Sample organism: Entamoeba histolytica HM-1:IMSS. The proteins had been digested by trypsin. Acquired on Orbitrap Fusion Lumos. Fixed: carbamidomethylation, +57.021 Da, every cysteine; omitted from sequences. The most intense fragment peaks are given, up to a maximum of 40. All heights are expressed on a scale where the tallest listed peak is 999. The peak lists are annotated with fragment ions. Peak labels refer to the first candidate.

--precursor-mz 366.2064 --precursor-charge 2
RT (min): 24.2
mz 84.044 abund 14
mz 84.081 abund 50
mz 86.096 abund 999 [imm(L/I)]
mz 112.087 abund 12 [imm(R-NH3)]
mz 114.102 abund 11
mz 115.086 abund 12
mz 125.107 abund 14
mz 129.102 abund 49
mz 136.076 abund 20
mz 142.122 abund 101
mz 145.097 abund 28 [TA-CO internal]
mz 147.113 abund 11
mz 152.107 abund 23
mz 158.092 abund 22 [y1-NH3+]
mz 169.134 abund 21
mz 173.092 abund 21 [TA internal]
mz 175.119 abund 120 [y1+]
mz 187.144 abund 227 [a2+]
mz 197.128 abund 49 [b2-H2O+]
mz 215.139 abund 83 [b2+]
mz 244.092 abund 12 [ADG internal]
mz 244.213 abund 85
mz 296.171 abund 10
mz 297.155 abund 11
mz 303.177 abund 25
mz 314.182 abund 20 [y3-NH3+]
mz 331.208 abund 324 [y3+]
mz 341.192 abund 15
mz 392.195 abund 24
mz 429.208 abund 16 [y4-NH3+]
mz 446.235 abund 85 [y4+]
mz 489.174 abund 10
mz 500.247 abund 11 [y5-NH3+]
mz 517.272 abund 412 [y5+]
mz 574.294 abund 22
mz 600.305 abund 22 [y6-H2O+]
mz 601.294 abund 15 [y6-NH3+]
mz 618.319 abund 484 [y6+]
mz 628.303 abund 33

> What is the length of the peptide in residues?
The peptide is 7 residues long.

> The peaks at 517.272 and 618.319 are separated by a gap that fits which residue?
The distance between the peaks is 101.047, which fits the residue mass of threonine (T), 101.048.

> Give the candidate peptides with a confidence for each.
1. ITADGVR (99%)

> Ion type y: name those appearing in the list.
y1, y3, y4, y5 and y6.

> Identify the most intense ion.
m/z 86.096 represents imm(L/I), namely the immonium ion of leucine or isoleucine.